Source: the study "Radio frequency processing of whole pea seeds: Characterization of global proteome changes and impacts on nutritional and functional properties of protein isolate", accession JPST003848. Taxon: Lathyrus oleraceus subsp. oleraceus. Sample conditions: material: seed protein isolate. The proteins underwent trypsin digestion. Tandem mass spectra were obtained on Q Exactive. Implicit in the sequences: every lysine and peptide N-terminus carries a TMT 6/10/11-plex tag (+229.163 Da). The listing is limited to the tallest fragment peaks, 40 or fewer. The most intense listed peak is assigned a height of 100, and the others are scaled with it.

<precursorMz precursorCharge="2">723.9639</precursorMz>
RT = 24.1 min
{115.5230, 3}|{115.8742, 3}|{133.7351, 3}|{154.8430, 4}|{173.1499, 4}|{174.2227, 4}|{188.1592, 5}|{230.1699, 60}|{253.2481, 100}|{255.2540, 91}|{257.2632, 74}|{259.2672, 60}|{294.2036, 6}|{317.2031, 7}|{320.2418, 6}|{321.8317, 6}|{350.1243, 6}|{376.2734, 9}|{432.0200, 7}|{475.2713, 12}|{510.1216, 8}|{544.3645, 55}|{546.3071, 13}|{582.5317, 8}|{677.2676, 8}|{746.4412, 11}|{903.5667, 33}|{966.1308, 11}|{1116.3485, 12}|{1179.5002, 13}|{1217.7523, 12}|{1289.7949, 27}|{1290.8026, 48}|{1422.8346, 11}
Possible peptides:
#1 SSAAKPAK - 98%
Modifications: only the fixed ones
Precursor mass error: -2.9 ppm
Share of listed intensity explained: 25%
Neutral mass: 1445.913 Da
Order taken from the database: S2-A3, P6-A7
Ions assigned:
m/z 230.1699: cleaved tag
m/z 544.3645: y3
m/z 903.5667: b5
m/z 546.3071: b4
m/z 475.2713: b3
m/z 376.2734: y1
m/z 317.2031: b1